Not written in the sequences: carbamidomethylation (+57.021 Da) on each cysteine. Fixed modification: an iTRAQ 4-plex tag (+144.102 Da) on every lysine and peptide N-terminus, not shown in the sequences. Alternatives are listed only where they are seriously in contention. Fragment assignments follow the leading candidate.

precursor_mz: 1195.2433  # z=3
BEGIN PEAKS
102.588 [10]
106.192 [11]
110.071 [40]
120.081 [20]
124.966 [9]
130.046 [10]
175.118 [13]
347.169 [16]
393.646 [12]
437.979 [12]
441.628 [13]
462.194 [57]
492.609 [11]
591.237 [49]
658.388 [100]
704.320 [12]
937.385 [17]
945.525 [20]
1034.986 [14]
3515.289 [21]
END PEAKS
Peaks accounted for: 175.12 y(1), 658.39 y(6), 945.53 y(9), 347.17 b(2), 462.19 b(3), 591.24 b(4), 704.32 b(5), 110.07 imm. H, 120.08 imm. F
Peptide call: SDDELLDDFFHDQSTATSQAGTLSSIPTALTR (about even)

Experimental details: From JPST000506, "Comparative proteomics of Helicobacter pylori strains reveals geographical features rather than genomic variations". The sample: organism: Helicobacter pylori. Proteolysis was carried out with trypsin.